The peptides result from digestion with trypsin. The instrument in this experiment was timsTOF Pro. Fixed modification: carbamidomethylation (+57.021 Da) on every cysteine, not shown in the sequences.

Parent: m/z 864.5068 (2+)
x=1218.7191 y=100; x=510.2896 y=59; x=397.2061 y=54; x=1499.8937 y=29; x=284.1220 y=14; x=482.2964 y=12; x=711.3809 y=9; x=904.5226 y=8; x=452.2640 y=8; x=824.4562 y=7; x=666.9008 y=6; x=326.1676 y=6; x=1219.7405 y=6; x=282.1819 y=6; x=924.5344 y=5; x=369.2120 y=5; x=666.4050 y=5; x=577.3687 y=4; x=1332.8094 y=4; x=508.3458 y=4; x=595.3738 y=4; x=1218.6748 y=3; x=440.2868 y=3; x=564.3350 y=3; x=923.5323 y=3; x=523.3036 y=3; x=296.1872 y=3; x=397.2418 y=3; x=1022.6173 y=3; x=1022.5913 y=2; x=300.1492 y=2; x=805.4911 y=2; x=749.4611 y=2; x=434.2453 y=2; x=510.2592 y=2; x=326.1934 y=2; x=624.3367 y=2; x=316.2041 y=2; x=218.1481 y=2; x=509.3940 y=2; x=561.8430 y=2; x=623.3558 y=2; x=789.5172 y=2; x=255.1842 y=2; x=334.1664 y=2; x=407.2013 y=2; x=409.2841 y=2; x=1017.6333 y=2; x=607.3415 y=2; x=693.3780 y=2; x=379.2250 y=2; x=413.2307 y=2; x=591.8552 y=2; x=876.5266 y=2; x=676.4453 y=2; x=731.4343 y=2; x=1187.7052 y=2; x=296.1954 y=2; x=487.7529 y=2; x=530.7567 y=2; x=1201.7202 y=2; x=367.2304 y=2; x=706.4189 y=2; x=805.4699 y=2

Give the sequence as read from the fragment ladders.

The precursor m/z of 864.5068 at charge 2+ translates to a neutral mass of 1726.999 Da.

y-ion series, C-terminus onward, starting at 19.018 (water plus a proton):
y2 218.1481: +199.1303 = a gap that could be A + K
y4 452.2640: +234.1159 = a gap that could be A + Y, or F + S, or H + P
y5 523.3036: +71.0396 = A
y6 624.3367: +101.0331 = T
y7 711.3809: +87.0442 = S
y8 824.4562: +113.0753 = L/I
y9 923.5323: +99.0761 = V
y10 1022.5913: +99.0590 = V
y12 1218.7191: +196.1278 = a gap that could be P + V
y ion 1499.8937: +281.1746 = a stretch that the mass alone does not identify
Last y -> MH+ (whole peptide): 228.11 = a gap that could be D + L/I, or E + V, or M + P

b ladder (N-terminus first), start = proton (1.007):
b ion 326.1676: +325.1603 = a stretch that the mass alone does not identify
b ion 397.2061: +71.0385 = A
b ion 510.2896: +113.0835 = L/I
b ion 607.3415: +97.0519 = P
b ion 706.4189: +99.0774 = V
b ion 805.4911: +99.0722 = V
b ion 1017.6333: +212.1422 = a gap that could be L/I + V

b 326.1676 plus y 1499.8937 differs from the neutral mass plus two protons by 97.05 = P

These steps get as far as <gap 228.11>PALPVVVLSTA<gap 234.1159><gap 199.1303>, leaving the gaps open. Leu and Ile weigh the same, so both are written L.

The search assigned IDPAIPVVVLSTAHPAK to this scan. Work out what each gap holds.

228.11: ID, 228.111 by calculation
234.1159: HP, 234.112 by calculation
199.1303: AK, 199.132 by calculation
The peptide's calculated mass is 1726.998 Da.

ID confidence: 99%
Peak assignments:
218.1481	y2
282.1819	internal PAI
284.1220	internal DPA
296.1954	internal PVV
326.1676	b3
369.2120	a4
397.2061	b4
407.2013	internal TAHP
452.2640	y4
482.2964	a5
508.3458	internal PVVVL
510.2896	b5
523.3036	y5
577.3687	internal PAIPVV
607.3415	b6
624.3367	y6
666.4050	y13^2+
666.9008	y13^2+ iso1
693.3780	y7-H2O
706.4189	b7
711.3809	y7
805.4911	b8
824.4562	y8
923.5323	y9
1017.6333	b10
1022.5913	y10
1187.7052	b12-H2O
1218.7191	y12
1499.8937	y15